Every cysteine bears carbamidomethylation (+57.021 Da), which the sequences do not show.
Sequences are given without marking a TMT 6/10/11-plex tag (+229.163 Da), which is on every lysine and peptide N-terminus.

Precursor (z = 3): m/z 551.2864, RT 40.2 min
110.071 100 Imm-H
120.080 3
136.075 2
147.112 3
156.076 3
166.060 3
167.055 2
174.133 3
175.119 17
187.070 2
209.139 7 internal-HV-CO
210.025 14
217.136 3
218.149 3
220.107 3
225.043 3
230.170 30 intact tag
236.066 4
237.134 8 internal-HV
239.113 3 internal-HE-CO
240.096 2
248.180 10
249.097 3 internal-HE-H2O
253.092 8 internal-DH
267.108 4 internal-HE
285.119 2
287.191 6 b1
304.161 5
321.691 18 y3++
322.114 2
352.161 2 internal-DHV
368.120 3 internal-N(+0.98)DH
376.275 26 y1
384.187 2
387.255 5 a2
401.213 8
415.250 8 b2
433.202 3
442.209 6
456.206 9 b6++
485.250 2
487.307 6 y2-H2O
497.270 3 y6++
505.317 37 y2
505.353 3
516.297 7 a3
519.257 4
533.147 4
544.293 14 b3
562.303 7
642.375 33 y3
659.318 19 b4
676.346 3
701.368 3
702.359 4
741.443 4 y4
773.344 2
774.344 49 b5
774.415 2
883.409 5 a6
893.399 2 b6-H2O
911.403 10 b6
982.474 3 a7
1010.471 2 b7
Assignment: GQEN(+0.98)DHVHEK
Probability: 99%
Modified residues: deamidation on N4
Theoretical neutral mass: 1650.8367 Da
Precursor error: +0.4 ppm
Matched intensity: 75%
Protein: Peptidyl-prolyl cis-trans isomerase G (PPIG, Q13427)
Residues: 727-736
Observed mass: 1650.837 Da

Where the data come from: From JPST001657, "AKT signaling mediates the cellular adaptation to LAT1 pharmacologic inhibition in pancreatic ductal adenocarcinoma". Species of origin: Homo sapiens. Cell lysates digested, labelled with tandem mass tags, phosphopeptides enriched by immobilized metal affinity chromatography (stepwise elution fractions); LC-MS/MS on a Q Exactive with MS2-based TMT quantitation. Sample details: strain: MIA PaCa-2; material: cells. Enzymatic digestion was performed using trypsin. MS used: Q Exactive.